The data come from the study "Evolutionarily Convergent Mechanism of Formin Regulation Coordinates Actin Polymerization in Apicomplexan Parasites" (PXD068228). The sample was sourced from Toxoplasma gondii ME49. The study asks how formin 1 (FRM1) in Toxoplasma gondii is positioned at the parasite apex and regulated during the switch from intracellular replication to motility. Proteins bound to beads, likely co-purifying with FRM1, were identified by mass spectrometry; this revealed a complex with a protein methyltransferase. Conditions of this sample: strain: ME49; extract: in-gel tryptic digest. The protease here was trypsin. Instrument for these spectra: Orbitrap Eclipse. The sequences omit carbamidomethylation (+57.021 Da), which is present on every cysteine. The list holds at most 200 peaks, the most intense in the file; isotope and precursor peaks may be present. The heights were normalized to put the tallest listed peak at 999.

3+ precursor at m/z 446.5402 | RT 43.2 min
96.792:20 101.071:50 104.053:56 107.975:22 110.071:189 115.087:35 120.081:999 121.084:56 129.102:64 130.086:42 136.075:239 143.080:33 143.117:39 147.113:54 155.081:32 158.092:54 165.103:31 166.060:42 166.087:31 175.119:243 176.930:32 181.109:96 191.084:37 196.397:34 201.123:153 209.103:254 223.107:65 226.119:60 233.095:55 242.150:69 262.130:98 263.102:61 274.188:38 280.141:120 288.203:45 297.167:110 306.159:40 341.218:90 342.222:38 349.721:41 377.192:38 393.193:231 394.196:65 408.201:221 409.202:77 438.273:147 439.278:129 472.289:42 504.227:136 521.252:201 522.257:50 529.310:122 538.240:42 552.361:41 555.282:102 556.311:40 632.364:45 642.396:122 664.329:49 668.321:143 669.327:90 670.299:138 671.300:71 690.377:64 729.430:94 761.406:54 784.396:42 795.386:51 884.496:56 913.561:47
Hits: {"HAAQFDFQSMR": "99%"}
Formula: C58H84N18O17S; Protein match: MIF4G-like type 2 domain-containing protein (TGME49_249610, S8G0Q1); Protein positions: 610-620; Taxon: Toxoplasma gondii; Neutral mass: 1336.599 Da; Order not fixed by the main ion series: H1-A2, F5-D6
Interpreted peaks: 120.081 = F immonium; 209.103 = b2; 175.119 = y1; 393.193 = y3; 408.201 = b4; 521.252 = y4; 110.071 = H immonium; 668.321 = y5; 670.299 = b6; 504.227 = y4-NH3; 280.141 = b3; 262.130 = b3-H2O; 181.109 = a2; 669.327 = y5 M+1; 409.202 = b4 M+1; 671.300 = b6 M+1; 394.196 = y3 M+1; 263.102 = internal FD; 104.053 = M immonium; 121.084 = F immonium M+1; 158.092 = y1-NH3; 522.257 = y4 M+1; 101.071 = Q immonium; 538.240 = b5-NH3; 306.159 = y2; 115.087 = internal AA-CO; 143.080 = internal AA